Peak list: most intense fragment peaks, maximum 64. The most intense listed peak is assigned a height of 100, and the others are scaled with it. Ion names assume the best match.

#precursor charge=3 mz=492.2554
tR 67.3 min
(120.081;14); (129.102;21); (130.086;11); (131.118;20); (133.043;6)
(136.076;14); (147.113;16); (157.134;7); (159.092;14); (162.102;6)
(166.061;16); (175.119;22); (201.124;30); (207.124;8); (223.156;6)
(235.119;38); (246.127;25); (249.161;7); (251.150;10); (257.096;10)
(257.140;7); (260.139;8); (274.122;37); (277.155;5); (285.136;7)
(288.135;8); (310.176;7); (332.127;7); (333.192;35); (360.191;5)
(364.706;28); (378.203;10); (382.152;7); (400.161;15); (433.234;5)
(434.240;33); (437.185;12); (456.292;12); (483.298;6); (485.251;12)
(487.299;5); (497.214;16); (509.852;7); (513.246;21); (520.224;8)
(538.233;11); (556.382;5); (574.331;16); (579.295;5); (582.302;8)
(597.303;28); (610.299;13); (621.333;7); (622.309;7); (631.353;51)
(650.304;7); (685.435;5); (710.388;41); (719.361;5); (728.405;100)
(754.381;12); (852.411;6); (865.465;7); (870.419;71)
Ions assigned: 175.119 (y1 +R), 487.299 (y4 +AQL), 574.331 (y5 +S), 631.353 (y6 +G), 728.405 (y7 +P), 364.706 (y7^2), 865.465 (y8 +H), 433.234 (y8^2), 235.119 (b2 +PH), 497.214 (b4 +FD), 610.299 (b5 +L), 710.388 (y7-H2O), 207.124 (a2), 582.302 (a5), 400.161 (internal HFD), 513.246 (internal HFDL), 120.081 (imm(F))
Match: PHFDLHPGSAQLR 99%
Formula: C66H99N21O18; Error: -2.3 ppm; Explained intensity: 40%; Bonds covered: 8 of 12; Protein: Hemoglobin subunit zeta (HBZ, P02008); Location: 45-57; Protein's organism: Homo sapiens; Residues the ladder does not order: P1-H2, F3-D4, A10-L12

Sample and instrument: The analysed material came from Homo sapiens. Experimental condition: clinical group: histologically normal; time: fetal; material: heart; extract: basic reversed-phase peptide fractionation; method: basic reversed-phase fractionation, LTQ Orbitrap Elite; fraction: 18. Fragmentation = HCD.